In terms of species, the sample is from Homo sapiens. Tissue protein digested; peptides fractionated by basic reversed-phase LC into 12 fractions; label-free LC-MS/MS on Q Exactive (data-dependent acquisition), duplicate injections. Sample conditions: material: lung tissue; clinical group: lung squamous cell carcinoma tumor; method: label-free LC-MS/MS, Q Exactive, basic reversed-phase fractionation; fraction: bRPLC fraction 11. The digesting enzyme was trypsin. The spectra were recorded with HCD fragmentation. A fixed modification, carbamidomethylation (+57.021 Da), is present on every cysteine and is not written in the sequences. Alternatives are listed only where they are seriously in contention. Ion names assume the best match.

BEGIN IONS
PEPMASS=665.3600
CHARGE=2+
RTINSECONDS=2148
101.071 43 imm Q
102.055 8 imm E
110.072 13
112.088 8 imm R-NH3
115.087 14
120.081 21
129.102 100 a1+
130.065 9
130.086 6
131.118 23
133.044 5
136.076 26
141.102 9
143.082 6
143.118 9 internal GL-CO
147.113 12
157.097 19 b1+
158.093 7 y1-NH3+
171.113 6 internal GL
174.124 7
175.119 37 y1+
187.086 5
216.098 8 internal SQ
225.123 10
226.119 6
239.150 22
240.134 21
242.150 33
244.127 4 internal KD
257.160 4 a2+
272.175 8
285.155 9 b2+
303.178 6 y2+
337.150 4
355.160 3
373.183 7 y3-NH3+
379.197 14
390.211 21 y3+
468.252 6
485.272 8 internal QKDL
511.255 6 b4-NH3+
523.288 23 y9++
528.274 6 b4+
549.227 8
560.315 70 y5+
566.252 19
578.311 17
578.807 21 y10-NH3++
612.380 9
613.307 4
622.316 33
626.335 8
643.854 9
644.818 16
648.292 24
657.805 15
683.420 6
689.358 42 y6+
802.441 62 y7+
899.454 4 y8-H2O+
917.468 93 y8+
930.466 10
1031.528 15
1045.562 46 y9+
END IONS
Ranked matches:
* (carb)-LQKDLEGLSQR - 0.99
Modified residues: carbamylation on the N-terminus
Formula: C55H96N18O20
Theoretical neutral mass: 1328.7048 Da
Error: +0.5 ppm
Intensity explained: 59%
Bond coverage: 9 of 10
From protein: Myosin-9 (MYH9, P35579)
Observed mass: 1328.705 Da